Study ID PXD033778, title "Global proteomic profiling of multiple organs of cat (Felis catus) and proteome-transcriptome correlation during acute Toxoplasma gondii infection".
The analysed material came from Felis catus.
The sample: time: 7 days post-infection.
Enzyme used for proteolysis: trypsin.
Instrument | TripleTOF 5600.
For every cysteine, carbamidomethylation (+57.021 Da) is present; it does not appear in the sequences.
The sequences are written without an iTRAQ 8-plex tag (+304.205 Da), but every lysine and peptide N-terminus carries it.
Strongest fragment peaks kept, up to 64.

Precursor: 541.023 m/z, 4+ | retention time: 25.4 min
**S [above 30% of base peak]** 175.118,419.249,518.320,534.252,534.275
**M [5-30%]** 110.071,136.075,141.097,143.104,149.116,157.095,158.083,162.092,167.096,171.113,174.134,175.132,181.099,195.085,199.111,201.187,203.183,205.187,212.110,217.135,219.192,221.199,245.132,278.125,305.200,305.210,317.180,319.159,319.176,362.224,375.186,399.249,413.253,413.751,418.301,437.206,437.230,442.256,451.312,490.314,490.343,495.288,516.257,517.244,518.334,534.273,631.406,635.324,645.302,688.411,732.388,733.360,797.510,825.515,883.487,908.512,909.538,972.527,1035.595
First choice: NVLGHM[Oxidation]QQGGSPTPFDR, 0.99
PTMs: oxidation on M6
Calculated mass: 2160.0689 Da
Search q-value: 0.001
Measured neutral mass: 2160.063 Da
Order not fixed by the main ion series: G4-H5, Q7-P12, F15-D16
Assigned peaks: immonium H (110.07); y1+ (175.12); intact tag (305.21); b5++ (413.25); b1+ (419.25); y3+ (437.21); y4-H2O+ (516.26); y4-NH3+ (517.24); b2+ (518.32); y4+ (534.27); b3+ (631.41); y5+ (635.32); b6+ (972.53)